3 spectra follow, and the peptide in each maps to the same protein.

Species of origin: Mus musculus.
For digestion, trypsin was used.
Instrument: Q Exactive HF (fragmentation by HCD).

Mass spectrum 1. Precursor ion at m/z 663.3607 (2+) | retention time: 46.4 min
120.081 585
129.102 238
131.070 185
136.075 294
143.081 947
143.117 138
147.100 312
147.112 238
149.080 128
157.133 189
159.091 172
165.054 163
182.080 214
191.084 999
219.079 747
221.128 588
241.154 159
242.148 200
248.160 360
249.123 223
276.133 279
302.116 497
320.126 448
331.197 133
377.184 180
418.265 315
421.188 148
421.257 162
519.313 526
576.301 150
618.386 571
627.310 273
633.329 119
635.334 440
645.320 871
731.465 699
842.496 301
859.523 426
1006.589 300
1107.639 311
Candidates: {"SMTFQIVTGLTK": "very strong"}
Fragment annotation: imm(F) (120.081), y1-H2O (129.102), y1 (147.112), a2 (191.084), b2 (219.079), internal TF-CO (221.128), internal QI (242.148), y2 (248.160), internal TF (249.123), internal FQ (276.133), b3-H2O (302.116), b3 (320.126), internal TFQ (377.184), y4 (418.265), y8-H2O++ (421.257), y5 (519.313), y6 (618.386), y7 (731.465), y8-NH3 (842.496), y8 (859.523), y9 (1006.589), y10 (1107.639)

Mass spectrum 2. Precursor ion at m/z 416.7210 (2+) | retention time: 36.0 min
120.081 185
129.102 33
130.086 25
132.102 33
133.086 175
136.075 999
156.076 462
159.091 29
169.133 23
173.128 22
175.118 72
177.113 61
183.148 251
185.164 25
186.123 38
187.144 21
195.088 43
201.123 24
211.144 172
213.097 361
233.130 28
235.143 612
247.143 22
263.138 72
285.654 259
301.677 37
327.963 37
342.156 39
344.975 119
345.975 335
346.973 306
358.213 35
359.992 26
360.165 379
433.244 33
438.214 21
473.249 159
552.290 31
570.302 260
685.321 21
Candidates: {"VYPLFGH": "very strong"}
Fragment annotation: imm(F) (120.081), imm(Y) (136.075), y1 (156.076), internal PL-CO (183.148), y2-H2O (195.088), internal PL (211.144), y2 (213.097), a2 (235.143), b2 (263.138), y5++ (285.654), y3-H2O (342.156), internal PLF (358.213), y3 (360.165), y4 (473.249), y5 (570.302)

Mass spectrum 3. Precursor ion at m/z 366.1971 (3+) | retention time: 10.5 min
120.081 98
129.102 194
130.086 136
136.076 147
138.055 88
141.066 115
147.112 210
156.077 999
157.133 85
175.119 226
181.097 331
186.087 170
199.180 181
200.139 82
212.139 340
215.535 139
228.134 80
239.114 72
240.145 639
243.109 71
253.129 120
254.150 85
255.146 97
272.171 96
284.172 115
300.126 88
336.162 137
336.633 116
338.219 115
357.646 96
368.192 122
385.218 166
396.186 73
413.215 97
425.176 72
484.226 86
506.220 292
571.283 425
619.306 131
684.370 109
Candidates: {"LGGANLGETHK": "very strong"}
Fragment annotation: y1-H2O (129.102), y1-NH3 (130.086), y1 (147.112), internal GGA (186.087), a3 (200.139), b3 (228.134), internal GAN (243.109), y2 (284.172), y3-NH3 (368.192), y3 (385.218), b5-NH3 (396.186), b5 (413.215), internal GETH (425.176), y5 (571.283), y6 (684.370)

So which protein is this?
CUB and zona pellucida-like domain-containing protein 1 (Cuzd1, P70412).

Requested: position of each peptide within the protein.
LGGANLGETHK (36-46), SMTFQIVTGLTK (122-133), VYPLFGH (470-476).

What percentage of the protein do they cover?
5% of the sequence (30 out of 607 residues).